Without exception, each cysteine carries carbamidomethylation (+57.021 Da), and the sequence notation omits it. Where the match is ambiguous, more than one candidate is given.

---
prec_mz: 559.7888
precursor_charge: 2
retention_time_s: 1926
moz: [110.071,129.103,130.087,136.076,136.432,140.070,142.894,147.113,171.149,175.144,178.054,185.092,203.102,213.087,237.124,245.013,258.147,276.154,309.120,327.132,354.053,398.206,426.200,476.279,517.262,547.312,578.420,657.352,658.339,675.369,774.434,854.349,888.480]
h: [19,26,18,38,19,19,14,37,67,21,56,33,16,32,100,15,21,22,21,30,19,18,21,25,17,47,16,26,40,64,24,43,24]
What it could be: {"ETNVQASLEK": "99%"}
Modified residues: none
Theoretical neutral mass: 1117.5615 Da
Precursor error: +1.4 ppm
Bond coverage: 7 of 9
Identified fragments: 129.103 is y(1)-H2O, 130.087 is y(1)-NH3, 147.113 is y(1), 203.102 is a(2), 213.087 is b(2)-H2O, 258.147 is y(2)-H2O, 276.154 is y(2), 327.132 is b(3)-H2O, 426.200 is b(4)-H2O, 476.279 is y(4), 547.312 is y(5), 657.352 is y(6)-H2O, 658.339 is y(6)-NH3, 675.369 is y(6), 774.434 is y(7), 888.480 is y(8)

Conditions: Proteins were digested with trypsin. Acquired on Q Exactive with HCD.